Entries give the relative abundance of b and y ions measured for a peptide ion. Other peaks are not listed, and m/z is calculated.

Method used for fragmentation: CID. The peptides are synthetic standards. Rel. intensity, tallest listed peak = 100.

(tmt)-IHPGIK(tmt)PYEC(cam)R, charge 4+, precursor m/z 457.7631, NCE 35
175.119		1 "y1"
240.660		5 "b2^2"
289.187		1 "b3^2"
314.131		16 "y4^2"
317.697		10 "b4^2"
335.150		10 "y2"
343.254		11 "b1"
361.194		2 "y6^3"
362.658		13 "y5^2"
368.915		45 "b6^3"
374.239		5 "b5^2"
401.266		1 "b7^3"
417.895		1 "y8^3"
450.246		100 "y9^3"
464.192		2 "y3"
480.313		68 "b2"
498.634		24 "b9^3"
541.287		14 "y6^2"
551.978		1 "b10^3"
552.868		10 "b6^2"
597.829		13 "y7^2"
626.339		14 "y8^2"
627.255		5 "y4"
674.866		14 "y9^2"
724.308		35 "y5"
747.471		1 "b5"

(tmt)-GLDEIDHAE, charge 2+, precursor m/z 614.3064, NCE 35
219.098		1 "y2"
356.156		8 "y3"
357.159		1 "y6^2"
471.183		5 "y4"
505.261		100 "b7^2"
515.303		16 "b3"
540.780		45 "b8^2"
584.267		4 "y5"
644.345		10 "b4"
713.310		7 "y6"
757.429		11 "b5"
872.456		49 "b6"
1009.515		3 "b7"

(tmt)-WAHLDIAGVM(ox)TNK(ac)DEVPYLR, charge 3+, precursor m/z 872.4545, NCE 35
288.203		1 "y2"
312.676		1 "b3^2"
369.218		1 "b4^2"
416.250		2 "b1"
426.732		21 "b5^2"
451.266		2 "y3"
483.274		8 "b6^2"
487.287		4 "b2"
518.792		12 "b7^2"
531.285		3 "y8^2"
547.303		24 "b8^2"
548.319		100 "y4"
588.306		2 "y9^2"
596.837		5 "b9^2"
624.346		5 "b3"
638.830		3 "y10^2"
647.388		13 "y5"
670.355		18 "b10^2"
712.348		11 "y11^2"
720.879		3 "b11^2"
737.430		5 "b4"
761.882		3 "y12^2"
776.430		8 "y6"
777.900		8 "b12^2"
790.393		5 "y13^2"
825.911		3 "y14^2"
852.457		11 "b5"
862.953		6 "b13^2"
891.457		14 "y7"
920.467		16 "b14^2"
939.967		1 "y16^2"
965.541		9 "b6"
984.988		43 "b15^2"
996.509		4 "y17^2"
1036.578		55 "b7"
1061.563		6 "y8"
1065.038		2 "y18^2"
1083.049		3 "b17^2"
1093.599		4 "b8"
1164.580		6 "b18^2"
1175.605		7 "y9"
1192.668		11 "b9"
1221.122		3 "b19^2"
1276.653		8 "y10"
1339.703		2 "b10"
1423.689		5 "y11"
1579.778		2 "y13"

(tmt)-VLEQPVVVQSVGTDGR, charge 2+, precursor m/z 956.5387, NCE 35
329.239		24 "b1"
347.167		3 "y3"
442.323		22 "b2"
448.215		2 "y4"
505.237		9 "y5"
571.365		55 "b3"
604.305		6 "y6"
607.330		2 "y12^2"
671.360		15 "y13^2"
691.337		11 "y7"
699.424		71 "b4"
735.881		1 "y14^2"
796.477		11 "b5"
819.396		10 "y8"
895.545		21 "b6"
918.464		23 "y9"
994.613		29 "b7"
1017.532		13 "y10"
1093.682		24 "b8"
1116.601		7 "y11"
1213.654		100 "y12"
1221.740		14 "b9"
1308.772		8 "b10"
1341.712		27 "y13"
1407.841		7 "b11"
1464.862		4 "b12"
1470.755		21 "y14"
1565.910		6 "b13"
1583.839		38 "y15"
1680.937		65 "b14"
1737.958		6 "b15"